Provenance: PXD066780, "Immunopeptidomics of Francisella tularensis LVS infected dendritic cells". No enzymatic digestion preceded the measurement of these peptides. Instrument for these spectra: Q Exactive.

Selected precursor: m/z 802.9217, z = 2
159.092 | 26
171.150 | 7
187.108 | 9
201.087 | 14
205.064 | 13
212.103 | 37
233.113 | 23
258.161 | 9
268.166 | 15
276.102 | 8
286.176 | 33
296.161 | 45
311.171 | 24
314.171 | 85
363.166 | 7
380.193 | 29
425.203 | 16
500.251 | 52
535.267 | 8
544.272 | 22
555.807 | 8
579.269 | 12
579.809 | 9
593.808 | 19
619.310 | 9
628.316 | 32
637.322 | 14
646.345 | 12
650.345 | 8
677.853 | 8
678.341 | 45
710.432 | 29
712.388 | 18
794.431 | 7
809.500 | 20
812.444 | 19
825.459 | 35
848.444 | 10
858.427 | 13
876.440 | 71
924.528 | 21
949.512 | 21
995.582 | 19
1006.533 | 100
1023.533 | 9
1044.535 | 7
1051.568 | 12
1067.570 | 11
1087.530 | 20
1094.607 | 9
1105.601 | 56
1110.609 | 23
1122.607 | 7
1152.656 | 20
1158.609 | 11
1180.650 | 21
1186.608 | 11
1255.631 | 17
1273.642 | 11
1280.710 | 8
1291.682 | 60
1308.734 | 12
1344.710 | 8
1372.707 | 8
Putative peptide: [Acetyl]-ASIWVGPRGTIKDY (prob. 0.90)
Precursor error: -4.4 ppm; Explained intensity: 47%; Cleavages seen: 9 of 13; From protein: Annexin A3 (Anxa3, O35639); Location: 2-15; Measured neutral mass: 1603.829 Da; Order not fixed by the main ion series: A1-S2, P7-T10
Fragment matches: imm W = 159.09, b2 = 201.09, a3 = 286.18, b3-H2O = 296.16, b3 = 314.17, y3 = 425.20, b4 = 500.25, y11++ = 646.35, y6-H2O = 678.34, b13++ = 712.39, y8 = 949.51, y9 = 1006.53, b10 = 1067.57, y10 = 1105.60, a11 = 1152.66, b11 = 1180.65, y11 = 1291.68, b12 = 1308.73